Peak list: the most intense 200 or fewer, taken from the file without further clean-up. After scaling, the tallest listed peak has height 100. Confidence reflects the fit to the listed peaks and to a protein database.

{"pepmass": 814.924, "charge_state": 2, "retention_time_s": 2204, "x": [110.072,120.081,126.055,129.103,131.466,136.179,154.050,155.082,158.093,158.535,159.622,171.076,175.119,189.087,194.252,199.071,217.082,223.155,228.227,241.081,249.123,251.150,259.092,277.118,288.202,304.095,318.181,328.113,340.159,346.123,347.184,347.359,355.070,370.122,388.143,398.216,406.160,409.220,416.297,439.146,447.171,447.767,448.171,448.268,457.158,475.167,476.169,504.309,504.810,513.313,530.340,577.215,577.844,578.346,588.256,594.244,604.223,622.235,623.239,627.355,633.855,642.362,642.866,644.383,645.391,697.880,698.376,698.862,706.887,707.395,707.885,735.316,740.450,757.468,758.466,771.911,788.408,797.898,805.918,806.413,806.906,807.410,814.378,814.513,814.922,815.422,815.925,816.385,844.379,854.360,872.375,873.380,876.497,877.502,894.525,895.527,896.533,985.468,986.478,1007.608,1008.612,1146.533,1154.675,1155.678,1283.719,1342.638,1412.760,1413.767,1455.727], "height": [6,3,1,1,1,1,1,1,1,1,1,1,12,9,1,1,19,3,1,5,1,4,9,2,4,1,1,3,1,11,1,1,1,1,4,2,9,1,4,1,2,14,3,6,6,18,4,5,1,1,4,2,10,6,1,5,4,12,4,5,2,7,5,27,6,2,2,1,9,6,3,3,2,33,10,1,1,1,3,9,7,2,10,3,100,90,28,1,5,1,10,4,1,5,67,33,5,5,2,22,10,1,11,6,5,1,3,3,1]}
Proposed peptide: SEEEFIHINNKLR - 0.99
Formula: C71H113N21O23
Explained intensity: 92%
Cleavages seen: 11 of 12
Source protein: Lysine--tRNA ligase (KARS1, Q15046)
Protein positions: 165-177
Organism: Homo sapiens
Neutral mass: 1627.833 Da
Order not fixed by the main ion series: S1-E2
Fragment matches: 110.072 is imm. H | 120.081 is imm. F | 158.093 is y1-17 | 175.119 is y1 | 189.087 is a2 | 199.071 is b2-18 | 217.082 is b2 | 223.155 is internal IH-28 | 241.081 is internal EE-18 | 249.123 is internal EF-28 | 251.150 is internal IH | 259.092 is internal EE | 277.118 is internal EF | 288.202 is y2 | 328.113 is b3-18 | 346.123 is b3 | 398.216 is internal FIH | 406.160 is internal EEF | 416.297 is y3 | 447.171 is a4 | 447.767 is y7(2+) | 448.268 is y7(2+) isotope | 457.158 is b4-18 | 475.167 is b4 | 476.169 is b4 isotope | 504.309 is y8(2+) | 504.810 is y8(2+) isotope | 513.313 is y4-17 | 530.340 is y4 | 577.844 is y9(2+) | 578.346 is y9(2+) isotope | 604.223 is b5-18 | 622.235 is b5 | 623.239 is b5 isotope | 627.355 is y5-17 | 633.855 is y10-17(2+) | 642.362 is y10(2+) | 642.866 is y10(2+) isotope | 644.383 is y5 | 645.391 is y5 isotope | 697.880 is y11-18(2+) | 698.376 is y11-18(2+) isotope | 706.887 is y11(2+) | 707.395 is y11(2+) isotope | 735.316 is b6 | 757.468 is y6 | 758.466 is y6 isotope | 805.918 is p-18(2+) | 806.413 is p-17(2+) | 814.922 is p(2+) | 815.422 is p(2+) isotope | 815.925 is p(2+) 2nd isotope | 844.379 is a7 | 854.360 is b7-18 | 872.375 is b7 | 873.380 is b7 isotope | 877.502 is y7-17 | 894.525 is y7 | 895.527 is y7 isotope | 896.533 is y7 2nd isotope | 985.468 is b8 | 986.478 is b8 isotope | 1007.608 is y8 | 1008.612 is y8 isotope | 1154.675 is y9 | 1155.678 is y9 isotope | 1283.719 is y10 | 1412.760 is y11 | 1413.767 is y11 isotope

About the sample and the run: The biological source of the sample is Homo sapiens. The digesting enzyme was trypsin. Precursor fragmentation: HCD.